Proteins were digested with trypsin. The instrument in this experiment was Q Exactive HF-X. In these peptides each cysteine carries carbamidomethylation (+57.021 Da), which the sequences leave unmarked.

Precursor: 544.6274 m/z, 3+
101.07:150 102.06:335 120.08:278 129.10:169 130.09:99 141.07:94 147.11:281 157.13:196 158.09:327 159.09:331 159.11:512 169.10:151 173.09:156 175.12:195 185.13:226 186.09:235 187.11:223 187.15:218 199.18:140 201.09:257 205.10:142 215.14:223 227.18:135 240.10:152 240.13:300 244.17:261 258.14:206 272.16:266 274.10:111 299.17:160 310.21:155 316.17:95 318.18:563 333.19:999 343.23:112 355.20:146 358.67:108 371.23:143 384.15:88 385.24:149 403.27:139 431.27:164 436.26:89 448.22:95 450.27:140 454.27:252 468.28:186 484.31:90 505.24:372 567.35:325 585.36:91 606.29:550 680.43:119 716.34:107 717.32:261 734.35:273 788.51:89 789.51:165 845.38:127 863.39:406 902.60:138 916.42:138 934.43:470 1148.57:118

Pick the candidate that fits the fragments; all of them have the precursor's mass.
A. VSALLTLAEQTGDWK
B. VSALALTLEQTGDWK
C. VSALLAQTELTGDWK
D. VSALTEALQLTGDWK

VSALLTLAEQTGDWK, listed as A. The number of matched b and y ions is 14 for A, 10 for B, 10 for C and 8 for D.

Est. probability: 99%
Peak labels: immonium Q at 101.07 | immonium E at 102.06 | y1-H2O at 129.10 | y1-NH3 at 130.09 | y1 at 147.11 | internal AL-CO at 157.13 | immonium W at 159.09 | a2 at 159.11 | b2-H2O at 169.10 | internal AE-CO at 173.09 | internal AL at 185.13 | b2 at 187.11 | internal LT-CO at 187.15 | internal LL-CO at 199.18 | internal AE at 201.09 | internal LT at 215.14 | internal LL at 227.18 | b3-H2O at 240.13 | b3 at 258.14 | internal SAL at 272.16 | internal TGD at 274.10 | y2-NH3 at 316.17 | y2 at 333.19 | a4 at 343.23 | y6-H2O 2+ at 358.67 | b4 at 371.23 | internal SALL at 385.24 | y3 at 448.22 | b5 at 484.31 | y4 at 505.24 | b6-H2O at 567.35 | b6 at 585.36 | y5 at 606.29 | b7-H2O at 680.43 | y6-H2O at 716.34 | y6-NH3 at 717.32 | y6 at 734.35 | y7-H2O at 845.38 | y7 at 863.39 | y8-H2O at 916.42 | y8 at 934.43 | y10 at 1148.57